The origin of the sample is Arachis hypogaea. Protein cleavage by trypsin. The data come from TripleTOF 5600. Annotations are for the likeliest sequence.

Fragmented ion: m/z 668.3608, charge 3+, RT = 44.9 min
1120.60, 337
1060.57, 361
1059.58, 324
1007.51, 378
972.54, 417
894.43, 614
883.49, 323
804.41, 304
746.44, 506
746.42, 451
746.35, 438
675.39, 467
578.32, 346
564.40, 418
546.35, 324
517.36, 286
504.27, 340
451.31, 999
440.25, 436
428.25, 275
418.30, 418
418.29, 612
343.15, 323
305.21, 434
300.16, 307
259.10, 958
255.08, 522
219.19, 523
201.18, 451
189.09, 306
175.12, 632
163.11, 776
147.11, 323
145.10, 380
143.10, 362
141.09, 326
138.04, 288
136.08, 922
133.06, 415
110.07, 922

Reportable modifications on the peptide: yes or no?
Yes, the peptide bears an iTRAQ 8-plex tag on the N-terminus.

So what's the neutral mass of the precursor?
Take the m/z, subtract 1.00728, multiply what remains by 3, and you get 2002.061 Da.

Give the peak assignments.
175.12 = y1 +R; 504.27 = y4 +LSE; 894.43 = y7 +FQD; 1007.51 = y8 +I; 1120.60 = y9 +L; 418.30 = b1 +[iTRAQ8plex]-I; 546.35 = b2 +Q; 675.39 = b3 +E; 746.44 = b4 +A; 883.49 = b5 +H; 110.07 = imm. H; 305.21 = tag ion

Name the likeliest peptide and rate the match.
- [iTRAQ8plex]-IQEAHLIFQDLSER, firm, 99%

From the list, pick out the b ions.
b1, b2, b3, b4 and b5.

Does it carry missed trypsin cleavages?
Zero.

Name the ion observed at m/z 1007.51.
Ion y8 is the peak at m/z 1007.51: the last 8 residues (IFQDLSER), charge 1+.